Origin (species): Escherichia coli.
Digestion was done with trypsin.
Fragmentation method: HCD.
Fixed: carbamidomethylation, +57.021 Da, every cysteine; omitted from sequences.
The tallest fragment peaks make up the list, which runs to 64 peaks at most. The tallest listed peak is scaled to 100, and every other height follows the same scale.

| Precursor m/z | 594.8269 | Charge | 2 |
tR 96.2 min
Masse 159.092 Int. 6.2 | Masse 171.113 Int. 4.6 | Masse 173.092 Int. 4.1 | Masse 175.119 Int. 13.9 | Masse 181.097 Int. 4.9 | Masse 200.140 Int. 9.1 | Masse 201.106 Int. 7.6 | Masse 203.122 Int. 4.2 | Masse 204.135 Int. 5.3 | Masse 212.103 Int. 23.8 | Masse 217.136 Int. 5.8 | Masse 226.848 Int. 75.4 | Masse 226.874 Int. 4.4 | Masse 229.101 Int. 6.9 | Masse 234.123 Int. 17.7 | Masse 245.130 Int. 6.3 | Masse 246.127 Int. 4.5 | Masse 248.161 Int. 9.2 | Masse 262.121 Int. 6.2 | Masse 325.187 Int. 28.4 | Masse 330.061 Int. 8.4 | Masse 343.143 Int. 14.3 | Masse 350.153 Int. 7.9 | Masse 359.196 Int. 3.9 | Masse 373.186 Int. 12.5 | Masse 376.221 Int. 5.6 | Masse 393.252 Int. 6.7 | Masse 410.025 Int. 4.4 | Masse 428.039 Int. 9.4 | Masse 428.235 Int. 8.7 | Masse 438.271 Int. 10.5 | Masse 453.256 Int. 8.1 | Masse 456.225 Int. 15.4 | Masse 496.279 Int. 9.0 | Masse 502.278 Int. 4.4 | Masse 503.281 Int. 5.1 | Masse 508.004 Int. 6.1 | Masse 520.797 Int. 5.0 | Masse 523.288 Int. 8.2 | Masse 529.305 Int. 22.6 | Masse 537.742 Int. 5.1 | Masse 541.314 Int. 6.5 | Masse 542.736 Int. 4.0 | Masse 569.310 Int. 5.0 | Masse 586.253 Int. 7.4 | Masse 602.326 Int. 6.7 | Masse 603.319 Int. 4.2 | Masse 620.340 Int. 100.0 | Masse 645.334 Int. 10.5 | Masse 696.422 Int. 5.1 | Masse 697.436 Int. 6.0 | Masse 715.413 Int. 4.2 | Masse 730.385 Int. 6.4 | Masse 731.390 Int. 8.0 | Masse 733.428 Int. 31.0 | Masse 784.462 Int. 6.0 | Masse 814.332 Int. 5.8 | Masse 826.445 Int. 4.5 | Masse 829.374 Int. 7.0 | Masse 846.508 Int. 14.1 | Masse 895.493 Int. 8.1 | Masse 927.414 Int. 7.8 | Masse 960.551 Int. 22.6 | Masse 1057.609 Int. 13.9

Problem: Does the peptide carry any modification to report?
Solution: No modifications to list.

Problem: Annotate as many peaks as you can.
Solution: a2 = 201.106, internal PN = 212.103, b2 = 229.101, internal PF = 245.130, y2 = 248.161, internal PNL = 325.187, b3 = 343.143, y3-NH3 = 359.196, internal PFQ = 373.186, y3 = 376.221, a4 = 428.235, internal PNLL = 438.271, b4 = 456.225, y9-NH3++ = 520.797, y4 = 523.288, y9++ = 529.305, a5 = 541.314, b5 = 569.310, y5-H2O = 602.326, y5-NH3 = 603.319, y5 = 620.340, y6-H2O = 715.413, y6 = 733.428, y7 = 846.508, y8 = 960.551, y9 = 1057.609

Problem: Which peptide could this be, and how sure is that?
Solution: MPNLLPFQTK, 0.99

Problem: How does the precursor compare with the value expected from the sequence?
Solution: Computed m/z 594.8259, giving +1.7 ppm error.